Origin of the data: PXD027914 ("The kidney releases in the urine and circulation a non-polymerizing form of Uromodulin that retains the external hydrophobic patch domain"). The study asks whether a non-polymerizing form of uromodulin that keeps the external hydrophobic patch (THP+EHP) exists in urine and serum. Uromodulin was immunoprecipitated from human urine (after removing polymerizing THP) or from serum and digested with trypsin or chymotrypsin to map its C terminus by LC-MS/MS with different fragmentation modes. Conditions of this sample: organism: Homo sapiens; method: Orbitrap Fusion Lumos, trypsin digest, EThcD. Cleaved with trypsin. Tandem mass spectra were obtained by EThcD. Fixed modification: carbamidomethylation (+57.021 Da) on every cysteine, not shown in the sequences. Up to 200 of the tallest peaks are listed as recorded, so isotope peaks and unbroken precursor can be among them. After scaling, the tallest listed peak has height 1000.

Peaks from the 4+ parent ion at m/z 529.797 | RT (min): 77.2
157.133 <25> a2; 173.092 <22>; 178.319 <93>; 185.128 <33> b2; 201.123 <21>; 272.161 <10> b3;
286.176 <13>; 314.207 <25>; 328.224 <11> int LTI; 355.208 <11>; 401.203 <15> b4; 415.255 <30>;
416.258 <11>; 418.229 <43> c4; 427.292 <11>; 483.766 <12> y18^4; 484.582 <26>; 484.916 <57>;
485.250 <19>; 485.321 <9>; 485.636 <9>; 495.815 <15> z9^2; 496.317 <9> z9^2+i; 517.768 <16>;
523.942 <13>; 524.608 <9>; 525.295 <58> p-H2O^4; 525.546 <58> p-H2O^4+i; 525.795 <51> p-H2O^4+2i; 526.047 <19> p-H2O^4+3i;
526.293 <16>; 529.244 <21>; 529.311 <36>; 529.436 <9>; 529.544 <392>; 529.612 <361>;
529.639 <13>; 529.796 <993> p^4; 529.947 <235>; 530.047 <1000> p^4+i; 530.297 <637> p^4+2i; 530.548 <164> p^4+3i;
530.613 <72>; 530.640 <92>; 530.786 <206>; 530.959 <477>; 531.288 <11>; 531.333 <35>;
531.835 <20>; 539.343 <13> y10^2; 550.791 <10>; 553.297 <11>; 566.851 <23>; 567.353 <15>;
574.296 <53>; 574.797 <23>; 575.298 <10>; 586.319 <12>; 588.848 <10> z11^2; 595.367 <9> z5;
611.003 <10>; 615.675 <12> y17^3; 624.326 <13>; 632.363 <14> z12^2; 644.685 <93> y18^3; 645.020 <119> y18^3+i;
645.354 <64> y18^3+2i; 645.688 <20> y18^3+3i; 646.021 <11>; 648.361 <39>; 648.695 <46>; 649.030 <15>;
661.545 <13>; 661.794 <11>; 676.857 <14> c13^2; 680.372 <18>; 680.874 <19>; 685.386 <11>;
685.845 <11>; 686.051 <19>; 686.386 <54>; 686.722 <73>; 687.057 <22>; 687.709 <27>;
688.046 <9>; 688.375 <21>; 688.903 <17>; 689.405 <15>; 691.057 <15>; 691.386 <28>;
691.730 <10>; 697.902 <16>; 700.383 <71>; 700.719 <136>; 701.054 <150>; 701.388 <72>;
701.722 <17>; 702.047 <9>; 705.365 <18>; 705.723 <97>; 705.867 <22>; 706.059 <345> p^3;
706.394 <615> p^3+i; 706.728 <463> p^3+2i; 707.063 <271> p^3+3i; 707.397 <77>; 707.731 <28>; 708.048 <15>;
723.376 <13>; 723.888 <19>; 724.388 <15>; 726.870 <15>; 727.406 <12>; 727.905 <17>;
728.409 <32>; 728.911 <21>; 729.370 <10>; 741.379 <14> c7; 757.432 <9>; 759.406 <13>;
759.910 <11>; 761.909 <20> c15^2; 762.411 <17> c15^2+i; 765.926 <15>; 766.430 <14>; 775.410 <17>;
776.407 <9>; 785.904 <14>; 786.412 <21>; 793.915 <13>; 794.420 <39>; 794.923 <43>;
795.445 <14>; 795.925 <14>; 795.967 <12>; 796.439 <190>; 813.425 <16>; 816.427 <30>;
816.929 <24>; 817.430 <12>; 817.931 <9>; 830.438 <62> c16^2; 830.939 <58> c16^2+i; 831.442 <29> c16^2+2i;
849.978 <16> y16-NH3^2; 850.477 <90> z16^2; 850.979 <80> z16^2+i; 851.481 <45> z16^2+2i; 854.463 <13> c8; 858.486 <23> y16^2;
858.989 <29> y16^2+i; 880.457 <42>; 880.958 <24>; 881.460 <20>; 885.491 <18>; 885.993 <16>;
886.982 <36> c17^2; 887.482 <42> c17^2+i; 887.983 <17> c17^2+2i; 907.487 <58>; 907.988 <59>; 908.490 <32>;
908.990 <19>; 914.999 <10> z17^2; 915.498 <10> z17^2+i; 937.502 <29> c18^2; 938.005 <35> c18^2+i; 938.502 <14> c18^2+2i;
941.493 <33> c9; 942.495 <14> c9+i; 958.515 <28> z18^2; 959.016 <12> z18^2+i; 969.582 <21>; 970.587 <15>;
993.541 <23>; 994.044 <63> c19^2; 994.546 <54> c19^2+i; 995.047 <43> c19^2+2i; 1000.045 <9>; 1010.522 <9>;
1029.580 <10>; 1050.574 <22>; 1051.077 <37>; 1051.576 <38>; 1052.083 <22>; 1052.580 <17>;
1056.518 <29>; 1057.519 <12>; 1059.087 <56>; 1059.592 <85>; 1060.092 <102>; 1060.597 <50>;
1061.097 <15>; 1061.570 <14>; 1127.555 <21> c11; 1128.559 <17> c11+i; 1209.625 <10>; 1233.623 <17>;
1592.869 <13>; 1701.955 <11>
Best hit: ALSEEPPLSDAKPGLHLTIK [0.50] / ALSEEPPLSDAKPGLHLTLK [0.50]
The I/L forms fit the peaks equally well.